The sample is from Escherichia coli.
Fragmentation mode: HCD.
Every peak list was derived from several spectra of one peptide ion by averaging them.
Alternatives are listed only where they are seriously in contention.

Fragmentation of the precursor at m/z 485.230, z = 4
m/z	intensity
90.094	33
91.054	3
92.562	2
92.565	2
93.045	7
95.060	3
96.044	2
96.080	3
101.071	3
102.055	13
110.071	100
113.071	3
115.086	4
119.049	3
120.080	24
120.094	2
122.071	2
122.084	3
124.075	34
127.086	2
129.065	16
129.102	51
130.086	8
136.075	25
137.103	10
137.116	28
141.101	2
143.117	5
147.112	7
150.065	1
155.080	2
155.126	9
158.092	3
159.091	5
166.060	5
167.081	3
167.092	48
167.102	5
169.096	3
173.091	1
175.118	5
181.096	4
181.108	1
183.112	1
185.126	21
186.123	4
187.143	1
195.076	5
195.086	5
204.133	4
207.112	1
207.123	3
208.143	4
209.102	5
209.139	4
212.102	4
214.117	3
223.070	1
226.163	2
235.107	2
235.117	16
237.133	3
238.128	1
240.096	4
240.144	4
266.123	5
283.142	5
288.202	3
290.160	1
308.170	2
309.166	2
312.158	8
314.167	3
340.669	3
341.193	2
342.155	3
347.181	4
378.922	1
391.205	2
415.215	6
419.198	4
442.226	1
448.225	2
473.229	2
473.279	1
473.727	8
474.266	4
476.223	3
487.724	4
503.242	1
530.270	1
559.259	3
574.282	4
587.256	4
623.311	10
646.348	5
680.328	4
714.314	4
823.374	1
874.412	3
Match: EQGLHFYAAGH(cam)HATER(cam), 0.25; or EQGLHFYAAGHH(cam)ATER(cam), 0.25; or EQGLH(cam)FYAAGHHATER(cam), 0.05; or EQGLHFYAAGHHATE(cam)R(cam), 0.05
These differ only in where the modification sits.
Fragment annotation, taking the likeliest candidate: 101.071: immonium Q, 102.055: a1, 110.071: immonium H, 120.080: immonium F, 136.075: immonium Y, 181.096: y2 2+, 240.096: b2-H2O, 283.142: b5 2+, 308.170: internal GLH, 473.727: b8 2+, 487.724: y8-H2O 2+